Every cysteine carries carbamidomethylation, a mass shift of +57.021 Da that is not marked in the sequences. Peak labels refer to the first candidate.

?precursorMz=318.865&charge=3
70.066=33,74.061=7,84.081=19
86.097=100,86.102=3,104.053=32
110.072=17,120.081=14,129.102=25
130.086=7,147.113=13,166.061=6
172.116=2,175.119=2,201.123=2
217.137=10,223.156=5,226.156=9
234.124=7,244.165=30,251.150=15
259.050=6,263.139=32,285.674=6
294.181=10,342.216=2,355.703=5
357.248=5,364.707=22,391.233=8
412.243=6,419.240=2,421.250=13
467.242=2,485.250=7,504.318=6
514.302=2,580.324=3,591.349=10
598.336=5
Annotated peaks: {"Imm-P": 70.066, "y1++": 74.061, "Imm-K-NH3": 84.081, "Imm-L/I": 86.097, "Imm-H": 110.072, "Imm-F": 120.081, "y1-H2O": 129.102, "y1-NH3": 130.086, "y1": 147.113, "internal-LH-CO": 223.156, "y2-H2O": 226.156, "y2": 244.165, "internal-LH": 251.150, "y6-H2O++": 355.703, "y3": 357.248, "y6++": 364.707, "y7-H2O++": 412.243, "y7++": 421.250, "internal-LHSF": 485.250, "y4": 504.318, "b5-H2O": 580.324, "y5": 591.349, "b5": 598.336}
Proposed peptide: LLHSFLPK
Probability correct: 0.99
Chemical formula: C47H75N11O10
Calculated monoisotopic mass: 953.5698 Da
Share of listed intensity explained: 74%
Bond coverage: 7 of 7
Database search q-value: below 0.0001
Residues the ladder does not order: none

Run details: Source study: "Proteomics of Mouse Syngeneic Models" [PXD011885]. The material is from Mus musculus. Ten commonly used mouse syngeneic tumor models were characterised by proteomics, alongside genomics and transcriptomics, to compare them with human tumors for immuno-oncology model selection. Cells grown in vitro and tumors grown in immunocompetent strain-matched mice were split into membrane-enriched and soluble fractions. These runs are membrane fractions, one per model. Conditions of this sample: strain: EMT6; tumor type: breast cancer; extract: membrane-enriched fraction. Digestion protease: trypsin. Acquired on Q Exactive with HCD.